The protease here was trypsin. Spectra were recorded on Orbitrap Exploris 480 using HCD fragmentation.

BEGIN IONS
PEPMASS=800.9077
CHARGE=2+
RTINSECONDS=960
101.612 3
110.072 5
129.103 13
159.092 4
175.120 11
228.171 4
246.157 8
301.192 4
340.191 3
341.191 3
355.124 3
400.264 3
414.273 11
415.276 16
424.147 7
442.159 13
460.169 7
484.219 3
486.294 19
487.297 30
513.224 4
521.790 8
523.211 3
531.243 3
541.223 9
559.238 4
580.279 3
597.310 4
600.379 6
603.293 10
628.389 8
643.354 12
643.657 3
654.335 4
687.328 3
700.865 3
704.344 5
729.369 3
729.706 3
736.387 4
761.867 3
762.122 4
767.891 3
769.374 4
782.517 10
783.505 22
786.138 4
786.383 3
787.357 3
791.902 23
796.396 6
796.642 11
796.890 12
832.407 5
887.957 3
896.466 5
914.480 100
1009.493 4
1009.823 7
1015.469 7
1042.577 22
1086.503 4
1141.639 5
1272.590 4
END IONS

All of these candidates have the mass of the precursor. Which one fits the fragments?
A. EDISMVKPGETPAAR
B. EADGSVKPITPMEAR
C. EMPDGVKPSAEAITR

Answer: B
Per candidate, the matched b and y ions number 4 for A, 14 for B and 2 for C.

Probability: 0.99
Peak annotations: y1 at 175.120; int VK at 228.171; y2 at 246.157; b4-H2O at 355.124; b5-H2O at 442.159; b5 at 460.169; y9^2 at 521.790; a6 at 531.243; b6-H2O at 541.223; b6 at 559.238; y5 at 603.293; y12^2 at 643.354; b7 at 687.328; y13^2 at 700.865; y6 at 704.344; y14^2 at 736.387; p-H2O^2 at 791.902; y8-H2O at 896.466; y8 at 914.480; y9 at 1042.577; y10 at 1141.639
Likely also present: RDNMQAAIDAWHKEHQGRPHDAAAYRR (4+), giving b7 at 787.357; b9 at 1015.469; b10 at 1086.503; b11 at 1272.590